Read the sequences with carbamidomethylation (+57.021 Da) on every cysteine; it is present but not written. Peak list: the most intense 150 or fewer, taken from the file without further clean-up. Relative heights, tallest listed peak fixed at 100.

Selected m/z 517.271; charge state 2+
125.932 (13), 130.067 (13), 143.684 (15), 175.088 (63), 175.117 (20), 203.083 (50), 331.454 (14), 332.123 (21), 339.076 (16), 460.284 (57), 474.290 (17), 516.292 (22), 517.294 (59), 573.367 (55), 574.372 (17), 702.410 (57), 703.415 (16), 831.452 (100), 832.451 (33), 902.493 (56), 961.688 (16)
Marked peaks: y1 +R (175.117), y4 +TLA (460.284), y5 +I (573.367), y6 +E (702.410), y7 +Q(+0.98) (831.452), y8 +A (902.493), b2 +MA (203.083), b3 +Q(+0.98) (332.123), a2 (175.088), y5 iso1 (574.372), y6 iso1 (703.415), y7 iso1 (832.451)
Proposed sequence: MAQ(+0.98)EITLAR
Assignment confidence: high, 99%
Modified residues: deamidation on Q3 | Elemental formula: C43H76N12O15S | Matched intensity: 75% | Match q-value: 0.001 | Neutral mass: 1032.527 Da | Order taken from the database: T6-A8

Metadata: Digestion enzyme: trypsin. Setup: Orbitrap Exploris 480, HCD.